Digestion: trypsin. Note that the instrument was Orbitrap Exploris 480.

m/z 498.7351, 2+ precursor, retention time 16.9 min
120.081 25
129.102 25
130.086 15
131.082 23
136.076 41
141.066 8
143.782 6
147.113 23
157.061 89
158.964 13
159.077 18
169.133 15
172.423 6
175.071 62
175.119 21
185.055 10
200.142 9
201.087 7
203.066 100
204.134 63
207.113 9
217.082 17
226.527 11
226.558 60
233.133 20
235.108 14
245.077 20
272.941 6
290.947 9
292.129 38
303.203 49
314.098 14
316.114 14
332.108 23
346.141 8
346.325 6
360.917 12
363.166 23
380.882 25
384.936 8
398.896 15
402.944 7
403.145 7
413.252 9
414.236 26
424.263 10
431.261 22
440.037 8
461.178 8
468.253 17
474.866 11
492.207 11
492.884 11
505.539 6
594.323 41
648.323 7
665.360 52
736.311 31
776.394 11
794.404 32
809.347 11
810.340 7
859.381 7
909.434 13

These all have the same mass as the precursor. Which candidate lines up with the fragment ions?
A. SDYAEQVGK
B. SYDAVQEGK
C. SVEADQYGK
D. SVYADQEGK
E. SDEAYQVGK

The peptide is SDEAYQVGK (E).

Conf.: confident, 99%
Fragment ions:
147.11	y1
204.13	y2
303.20	y3
431.26	y4
594.32	y5
665.36	y6
794.40	y7
909.43	y8
203.07	b2
332.11	b3
403.15	b4
129.10	y1-18
130.09	y1-17
413.25	y4-18
414.24	y4-17
776.39	y7-18
185.06	b2-18
314.10	b3-18
175.07	a2
201.09	internal-EA
207.11	internal-AY-28
217.08	internal-DE-28
235.11	internal-AY
245.08	internal-DE
292.13	internal-YQ
316.11	internal-DEA
363.17	internal-AYQ
492.21	internal-EAYQ
136.08	imm(Y)